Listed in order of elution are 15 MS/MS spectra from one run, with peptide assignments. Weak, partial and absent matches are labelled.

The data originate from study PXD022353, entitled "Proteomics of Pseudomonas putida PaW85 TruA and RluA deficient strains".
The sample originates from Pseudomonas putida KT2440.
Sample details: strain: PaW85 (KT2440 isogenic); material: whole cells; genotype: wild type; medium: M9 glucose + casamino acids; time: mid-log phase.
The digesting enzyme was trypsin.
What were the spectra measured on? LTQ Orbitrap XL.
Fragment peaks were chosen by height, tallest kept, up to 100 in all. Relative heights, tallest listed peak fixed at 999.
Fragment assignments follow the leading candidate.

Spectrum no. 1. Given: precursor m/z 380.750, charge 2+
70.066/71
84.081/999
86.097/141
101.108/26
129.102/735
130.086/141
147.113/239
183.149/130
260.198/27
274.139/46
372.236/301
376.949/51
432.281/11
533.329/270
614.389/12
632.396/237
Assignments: 84.081 (K-NH3 immonium) | 86.097 (L/I immonium) | 101.108 (a1) | 129.102 (y1-H2O) | 130.086 (y1-NH3) | 147.113 (y1) | 260.198 (y2) | 274.139 (int(TTA)) | 372.236 (precursor-NH3++) | 432.281 (y4) | 533.329 (y5) | 614.389 (b6) | 632.396 (y6)
Plausible peptides:
* KVTTALK: 99%
Chemical formula: C34H65N9O10; Cleavages seen: 5 of 6; Organism: Pseudomonas putida

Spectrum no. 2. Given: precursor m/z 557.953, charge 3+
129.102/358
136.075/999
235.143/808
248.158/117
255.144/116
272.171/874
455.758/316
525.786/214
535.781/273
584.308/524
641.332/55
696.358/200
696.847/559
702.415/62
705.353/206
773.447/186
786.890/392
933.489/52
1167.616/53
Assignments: 129.102 (y1-H2O) | 136.075 (Y immonium) | 235.143 (a2) | 248.158 (y2) | 535.781 (y9++) | 584.308 (y10++) | 641.332 (y11++) | 696.358 (y12-H2O++) | 696.847 (y12-NH3++) | 705.353 (y12++) | 786.890 (y13++) | 933.489 (y8) | 1167.616 (y10)
Plausible peptides:
* VYQNPHTGERIETK: 99%
Chemical formula: C72H114N22O24; Cleavages seen: 7 of 13; Organism: Pseudomonas putida

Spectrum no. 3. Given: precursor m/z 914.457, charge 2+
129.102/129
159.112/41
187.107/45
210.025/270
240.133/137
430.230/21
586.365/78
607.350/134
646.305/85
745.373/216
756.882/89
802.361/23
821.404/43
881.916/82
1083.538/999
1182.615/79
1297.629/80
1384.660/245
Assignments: 159.112 (a2) | 187.107 (b2) | 430.230 (int(KSDV)) | 646.305 (b6) | 745.373 (b7) | 756.882 (y13++) | 802.361 (y6) | 821.404 (y14++) | 1083.538 (y9) | 1182.615 (y10) | 1297.629 (y11) | 1384.660 (y12)
Plausible peptides:
* SVEKSDVPALQNC[+57.0215]PQR: 90%
Chemical formula: C75H126N24O27S; Cleavages seen: 7 of 15; Organism: Pseudomonas putida

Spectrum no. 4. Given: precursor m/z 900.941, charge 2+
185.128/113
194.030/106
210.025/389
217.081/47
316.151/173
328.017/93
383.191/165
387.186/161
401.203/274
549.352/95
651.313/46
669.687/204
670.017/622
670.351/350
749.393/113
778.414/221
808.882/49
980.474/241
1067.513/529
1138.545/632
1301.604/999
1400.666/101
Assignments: 185.128 (b2) | 217.081 (int(SE)) | 316.151 (int(SEV)) | 383.191 (b4-H2O) | 401.203 (b4) | 549.352 (y4) | 651.313 (y12++) | 778.414 (y7) | 808.882 (y15++) | 980.474 (y9) | 1067.513 (y10) | 1138.545 (y11) | 1301.604 (y12) | 1400.666 (y13)
Plausible peptides:
* ALSEVYASSDGGDKFVR: 99%
Chemical formula: C78H121N21O28; Cleavages seen: 8 of 16; Organism: Pseudomonas putida

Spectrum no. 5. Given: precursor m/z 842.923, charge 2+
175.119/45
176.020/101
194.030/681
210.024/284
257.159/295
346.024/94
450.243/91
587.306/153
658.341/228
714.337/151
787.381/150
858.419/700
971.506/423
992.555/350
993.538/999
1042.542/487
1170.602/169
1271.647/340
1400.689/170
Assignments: 175.119 (y1) | 450.243 (y3) | 587.306 (y4) | 658.341 (y5) | 714.337 (b8) | 787.381 (y6) | 858.419 (y7) | 971.506 (y8) | 1042.542 (y9) | 1170.602 (y10) | 1271.647 (y11) | 1400.689 (y12)
Plausible peptides:
* AGGVETQAIAEAHFQR: 99%
Chemical formula: C72H113N23O24; Cleavages seen: 11 of 15; Organism: Pseudomonas putida

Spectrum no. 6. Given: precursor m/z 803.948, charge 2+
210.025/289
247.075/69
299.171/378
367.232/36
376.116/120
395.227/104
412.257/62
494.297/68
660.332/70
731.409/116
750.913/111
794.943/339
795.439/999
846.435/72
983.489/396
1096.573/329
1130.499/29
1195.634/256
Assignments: 299.171 (b3) | 395.227 (b4-NH3) | 412.257 (b4) | 494.297 (b5-NH3) | 731.409 (y6) | 750.913 (b13-NH3++) | 794.943 (precursor-H2O++) | 795.439 (precursor-NH3++) | 846.435 (y7) | 983.489 (y8) | 1096.573 (y9) | 1195.634 (y10)
Plausible peptides:
* QGLIVIHDDRIEKA: 90%
Chemical formula: C70H119N21O22; Cleavages seen: 6 of 13; Organism: Pseudomonas putida

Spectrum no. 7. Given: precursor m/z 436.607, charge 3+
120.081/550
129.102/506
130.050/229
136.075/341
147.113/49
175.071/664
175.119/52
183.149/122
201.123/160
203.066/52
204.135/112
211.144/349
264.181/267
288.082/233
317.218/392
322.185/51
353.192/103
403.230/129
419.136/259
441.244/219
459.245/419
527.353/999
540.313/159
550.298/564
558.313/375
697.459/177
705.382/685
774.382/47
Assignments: 129.102 (y1-H2O) | 147.113 (y1) | 204.135 (y2) | 264.181 (y5++) | 317.218 (y3) | 441.244 (b4) | 527.353 (y5) | 540.313 (b5) | 697.459 (y7)
Plausible peptides:
* QIAQVAAVPLLGK: 99%
Chemical formula: C60H106N16O16; Cleavages seen: 7 of 12; Organism: Pseudomonas putida

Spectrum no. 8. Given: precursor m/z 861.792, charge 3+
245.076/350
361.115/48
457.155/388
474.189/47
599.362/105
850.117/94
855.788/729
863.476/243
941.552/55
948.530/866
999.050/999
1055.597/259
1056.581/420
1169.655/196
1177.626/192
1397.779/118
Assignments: 245.076 (int(DE)) | 457.155 (b4-NH3) | 474.189 (b4) | 599.362 (y6) | 855.788 (precursor-H2O+++) | 863.476 (y16++) | 941.552 (y9) | 948.530 (y18++) | 999.050 (y19++) | 1055.597 (y20++) | 1056.581 (y10) | 1169.655 (y11) | 1177.626 (y22++) | 1397.779 (y13)
Plausible peptides:
* QTDELTGLTNIEVLDVKDRPAAGK: 90%
Chemical formula: C110H187N31O40; Cleavages seen: 10 of 23; Organism: Pseudomonas putida

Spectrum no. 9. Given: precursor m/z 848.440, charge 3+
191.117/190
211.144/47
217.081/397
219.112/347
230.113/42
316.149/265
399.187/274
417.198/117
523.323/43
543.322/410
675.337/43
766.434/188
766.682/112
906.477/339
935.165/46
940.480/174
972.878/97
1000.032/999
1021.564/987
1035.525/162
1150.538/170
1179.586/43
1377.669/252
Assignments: 211.144 (int(PL)) | 217.081 (b2) | 230.113 (int(TQ)) | 316.149 (b3) | 399.187 (b4-H2O) | 417.198 (b4) | 523.323 (int(PLIQA)) | 543.322 (y5) | 906.477 (y8) | 1000.032 (y18++) | 1035.525 (y9) | 1150.538 (y10) | 1377.669 (y12)
Plausible peptides:
* TDVTQPLIQAVNLDEPEHPALSR: 90%
Chemical formula: C110H179N31O38; Cleavages seen: 9 of 22; Organism: Pseudomonas putida

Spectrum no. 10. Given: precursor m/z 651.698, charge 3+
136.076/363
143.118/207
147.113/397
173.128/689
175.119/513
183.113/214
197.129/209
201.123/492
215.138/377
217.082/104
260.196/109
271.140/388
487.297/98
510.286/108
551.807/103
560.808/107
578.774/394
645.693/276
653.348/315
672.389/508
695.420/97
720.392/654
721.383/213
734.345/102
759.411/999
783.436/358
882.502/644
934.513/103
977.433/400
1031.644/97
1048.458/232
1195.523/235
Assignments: 147.113 (y1) | 260.196 (y2) | 510.286 (b9++) | 551.807 (b10-H2O++) | 560.808 (b10++) | 645.693 (precursor-H2O+++) | 720.392 (y6) | 783.436 (b7) | 882.502 (b8)
Plausible peptides:
* LRDIDGIVHTIPFSEIK: 90%
Chemical formula: C89H145N23O26; Cleavages seen: 7 of 16; Organism: Pseudomonas putida

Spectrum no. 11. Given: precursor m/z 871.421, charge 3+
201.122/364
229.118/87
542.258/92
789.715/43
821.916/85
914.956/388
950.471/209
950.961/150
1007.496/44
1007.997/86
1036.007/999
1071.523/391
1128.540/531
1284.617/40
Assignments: 201.122 (a2) | 229.118 (b2) | 542.258 (b5) | 821.916 (y13++) | 914.956 (y15++) | 950.471 (y16++) | 1007.496 (y17++) | 1007.997 (y17++ iso1) | 1036.007 (y18++) | 1071.523 (y19++) | 1128.540 (y20++)
Plausible peptides:
* DLQNAGNAGEFYTPRPVTEFMVR: 90%
Chemical formula: C115H174N32O36S; Cleavages seen: 8 of 22; Organism: Pseudomonas putida

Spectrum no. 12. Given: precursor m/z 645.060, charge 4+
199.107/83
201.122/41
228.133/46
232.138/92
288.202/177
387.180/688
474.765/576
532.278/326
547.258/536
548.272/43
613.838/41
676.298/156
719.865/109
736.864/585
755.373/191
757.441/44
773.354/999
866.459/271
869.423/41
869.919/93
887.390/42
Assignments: 199.107 (int(PT)) | 201.122 (int(TV)) | 232.138 (y2) | 387.180 (y6++) | 547.258 (y4) | 613.838 (b11++) | 676.298 (y5) | 736.864 (b13++) | 773.354 (y6) | 887.390 (y7)
Plausible peptides:
* KVDEKDLPTTVMDFANPEWEGR: 90%
Chemical formula: C113H173N29O38S; Cleavages seen: 7 of 21; Organism: Pseudomonas putida

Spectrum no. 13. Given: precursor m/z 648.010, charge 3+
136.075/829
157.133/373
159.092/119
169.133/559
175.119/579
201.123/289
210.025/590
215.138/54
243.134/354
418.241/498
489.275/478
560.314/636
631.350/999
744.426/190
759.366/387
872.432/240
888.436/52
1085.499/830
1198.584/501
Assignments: 175.119 (y1) | 418.241 (y4) | 489.275 (y5) | 560.314 (y6) | 631.350 (y7) | 1085.499 (b9) | 1198.584 (b10)
Plausible peptides:
* [-17.0265]-QRGQEQFLDLLAAAGVSR: 90%
Chemical formula: C84H136N26O27; Cleavages seen: 7 of 17; Organism: Pseudomonas putida

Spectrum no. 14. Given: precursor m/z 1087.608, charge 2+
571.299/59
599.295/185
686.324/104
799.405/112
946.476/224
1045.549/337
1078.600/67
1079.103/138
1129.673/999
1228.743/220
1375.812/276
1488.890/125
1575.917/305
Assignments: 571.299 (a6) | 599.295 (b6) | 686.324 (b7) | 799.405 (b8) | 946.476 (b9) | 1045.549 (b10) | 1078.600 (precursor-H2O++) | 1079.103 (precursor-NH3++) | 1129.673 (y11) | 1228.743 (y12) | 1375.812 (y13) | 1488.890 (y14) | 1575.917 (y15)
Plausible peptides:
* FSGVAHSLFVPVGAILGIYAR: 90%
Chemical formula: C104H160N26O25; Cleavages seen: 5 of 20; Organism: Pseudomonas putida

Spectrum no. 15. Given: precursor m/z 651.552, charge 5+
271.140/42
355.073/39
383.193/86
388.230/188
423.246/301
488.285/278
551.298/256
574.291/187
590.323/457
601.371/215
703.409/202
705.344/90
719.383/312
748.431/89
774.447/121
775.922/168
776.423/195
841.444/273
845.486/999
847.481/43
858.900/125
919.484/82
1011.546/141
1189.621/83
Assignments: 423.246 (y7++) | 488.285 (y4) | 601.371 (y5) | 748.431 (y6) | 841.444 (b9) | 845.486 (y7) | 1011.546 (b11) | 1189.621 (y10)
Plausible peptides:
* IIKGAGDADVALVEIGGTVGDIESQPFLEAIR: 60%